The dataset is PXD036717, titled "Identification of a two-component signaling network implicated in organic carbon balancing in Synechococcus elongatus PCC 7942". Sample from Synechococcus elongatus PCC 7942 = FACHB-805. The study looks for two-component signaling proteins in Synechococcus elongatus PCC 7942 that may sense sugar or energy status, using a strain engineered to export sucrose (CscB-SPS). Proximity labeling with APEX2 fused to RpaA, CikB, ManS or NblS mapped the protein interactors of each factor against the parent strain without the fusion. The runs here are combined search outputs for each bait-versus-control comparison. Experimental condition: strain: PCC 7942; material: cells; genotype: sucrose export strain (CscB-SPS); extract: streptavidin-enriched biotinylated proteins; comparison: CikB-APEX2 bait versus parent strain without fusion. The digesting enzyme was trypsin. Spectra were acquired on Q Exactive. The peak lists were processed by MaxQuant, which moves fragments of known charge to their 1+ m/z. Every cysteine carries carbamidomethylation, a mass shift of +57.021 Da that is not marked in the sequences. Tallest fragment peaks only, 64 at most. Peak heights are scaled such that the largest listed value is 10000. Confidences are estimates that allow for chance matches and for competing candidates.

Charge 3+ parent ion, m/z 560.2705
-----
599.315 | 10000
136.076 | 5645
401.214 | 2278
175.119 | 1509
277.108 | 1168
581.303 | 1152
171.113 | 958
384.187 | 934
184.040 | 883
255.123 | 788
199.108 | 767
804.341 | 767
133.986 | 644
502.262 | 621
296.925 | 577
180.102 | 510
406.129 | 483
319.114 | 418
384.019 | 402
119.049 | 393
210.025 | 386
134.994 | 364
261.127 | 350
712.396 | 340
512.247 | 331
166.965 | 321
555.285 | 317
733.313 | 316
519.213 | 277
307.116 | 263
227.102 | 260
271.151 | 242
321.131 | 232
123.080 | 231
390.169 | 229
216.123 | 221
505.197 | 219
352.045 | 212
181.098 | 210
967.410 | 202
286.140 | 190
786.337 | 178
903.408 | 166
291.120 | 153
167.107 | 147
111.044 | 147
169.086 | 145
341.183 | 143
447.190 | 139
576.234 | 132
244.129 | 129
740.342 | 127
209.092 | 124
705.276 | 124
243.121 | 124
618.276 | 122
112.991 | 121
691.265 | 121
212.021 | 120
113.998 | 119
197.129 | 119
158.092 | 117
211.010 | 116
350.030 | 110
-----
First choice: LM(+15.99)EEVDAYIPTPER
Confidence: 0.99
Error: -1.4 ppm | Explained intensity: 73% | Bonds covered: 11 of 13 | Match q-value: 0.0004 | Species: Synechococcus elongatus | Neutral mass: 1677.790 Da | Residues the ladder does not order: L1-M2, P12-E13
Annotated peaks: 175.12 (y1), 401.21 (y3), 502.26 (y4), 599.32 (y5), 712.40 (y6), 261.13 (b2), 390.17 (b3), 519.21 (b4), 618.28 (b5), 733.31 (b6), 804.34 (b7), 967.41 (b8), 158.09 (y1-NH3), 384.19 (y3-NH3), 243.12 (y4-NH3 2+), 581.30 (y5-H2O), 197.13 (b2-CH4SO), 740.34 (b7-CH4SO), 786.34 (b7-H2O), 903.41 (b8-CH4SO), 171.11 (int(PT-CO)), 181.10 (int(PT-H2O)), 199.11 (int(PT)), 209.09 (int(PE-H2O)), 227.10 (int(PE)), 286.14 (int(VDA)), 406.13 (int(M(+15.99)EE)), 505.20 (int(M(+15.99)EEV)), 136.08 (imm Y)